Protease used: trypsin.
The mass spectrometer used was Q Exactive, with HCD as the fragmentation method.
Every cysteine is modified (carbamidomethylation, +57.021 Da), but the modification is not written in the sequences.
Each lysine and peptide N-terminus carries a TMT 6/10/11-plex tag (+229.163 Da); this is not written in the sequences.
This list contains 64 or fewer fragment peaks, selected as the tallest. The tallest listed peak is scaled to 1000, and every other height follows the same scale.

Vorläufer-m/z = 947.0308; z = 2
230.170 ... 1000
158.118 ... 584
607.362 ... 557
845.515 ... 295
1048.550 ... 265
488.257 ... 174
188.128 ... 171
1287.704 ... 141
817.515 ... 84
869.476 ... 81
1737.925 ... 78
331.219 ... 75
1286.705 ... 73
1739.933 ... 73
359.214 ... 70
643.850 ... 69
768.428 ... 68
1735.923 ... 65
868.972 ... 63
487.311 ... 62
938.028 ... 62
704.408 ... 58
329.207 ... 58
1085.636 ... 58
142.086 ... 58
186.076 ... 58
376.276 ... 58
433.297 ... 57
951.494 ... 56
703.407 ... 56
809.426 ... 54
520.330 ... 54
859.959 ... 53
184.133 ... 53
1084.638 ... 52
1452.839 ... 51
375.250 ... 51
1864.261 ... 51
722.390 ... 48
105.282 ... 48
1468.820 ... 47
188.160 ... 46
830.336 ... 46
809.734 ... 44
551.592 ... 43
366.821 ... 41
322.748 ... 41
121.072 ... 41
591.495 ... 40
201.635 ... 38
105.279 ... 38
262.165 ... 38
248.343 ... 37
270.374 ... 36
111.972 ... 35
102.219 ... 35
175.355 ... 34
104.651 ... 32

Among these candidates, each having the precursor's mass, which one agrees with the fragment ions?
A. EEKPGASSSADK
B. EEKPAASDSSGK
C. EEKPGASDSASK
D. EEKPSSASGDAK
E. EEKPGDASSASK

B, namely EEKPAASDSSGK.

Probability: 99%
Peaks accounted for: 230.170 cleaved tag, 331.219 a1+, 359.214 b1+, 376.276 y1+, 433.297 y2+, 488.257 b2+, 520.330 y3+, 607.362 y4+, 643.850 b8++, 703.407 y10++, 722.390 y5+, 809.426 y6+, 817.515 a3+, 845.515 b3+, 938.028 precursor-H2O++, 951.494 y8+, 1048.550 y9+, 1084.638 b6+, 1085.636 b6+ iso1, 1286.705 b8+